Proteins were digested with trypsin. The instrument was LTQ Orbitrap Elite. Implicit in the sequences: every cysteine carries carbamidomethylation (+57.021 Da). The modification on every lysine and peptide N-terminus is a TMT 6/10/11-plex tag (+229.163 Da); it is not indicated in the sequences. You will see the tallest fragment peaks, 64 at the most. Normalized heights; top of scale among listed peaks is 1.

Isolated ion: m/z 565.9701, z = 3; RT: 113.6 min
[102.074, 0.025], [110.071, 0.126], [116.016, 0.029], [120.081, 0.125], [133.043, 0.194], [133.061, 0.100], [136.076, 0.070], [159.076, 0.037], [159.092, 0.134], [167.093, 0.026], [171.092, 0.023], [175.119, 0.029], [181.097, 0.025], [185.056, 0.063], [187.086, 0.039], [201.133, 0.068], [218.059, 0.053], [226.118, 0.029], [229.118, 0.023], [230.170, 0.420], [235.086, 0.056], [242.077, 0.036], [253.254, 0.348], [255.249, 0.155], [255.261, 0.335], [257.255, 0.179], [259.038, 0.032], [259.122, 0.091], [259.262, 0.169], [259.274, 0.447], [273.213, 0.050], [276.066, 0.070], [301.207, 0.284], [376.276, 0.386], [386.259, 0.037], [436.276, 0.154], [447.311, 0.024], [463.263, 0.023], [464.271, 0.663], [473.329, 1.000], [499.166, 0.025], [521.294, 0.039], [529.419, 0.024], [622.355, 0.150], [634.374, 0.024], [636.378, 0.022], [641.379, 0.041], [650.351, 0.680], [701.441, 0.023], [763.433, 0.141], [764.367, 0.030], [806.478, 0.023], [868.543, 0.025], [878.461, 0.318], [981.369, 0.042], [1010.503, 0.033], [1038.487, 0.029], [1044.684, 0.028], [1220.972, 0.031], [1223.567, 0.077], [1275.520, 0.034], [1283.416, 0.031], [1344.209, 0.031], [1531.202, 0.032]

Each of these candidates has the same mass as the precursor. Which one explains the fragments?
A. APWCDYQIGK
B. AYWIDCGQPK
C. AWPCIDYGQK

B fits best.

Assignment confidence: high
Ion assignments: 133.043 [C(cam) immonium], 136.076 [Y immonium], 159.092 [W immonium], 218.059 [int CG], 226.118 [int QP], 229.118 [int ID], 230.170 [tag ion], 273.213 [a1], 276.066 [int DC], 301.207 [b1], 376.276 [y1], 436.276 [a2], 464.271 [b2], 473.329 [y2], 622.355 [a3], 641.379 [y4-NH3], 650.351 [b3], 763.433 [b4], 878.461 [b5], 1010.503 [a6], 1038.487 [b6], 1223.567 [b8]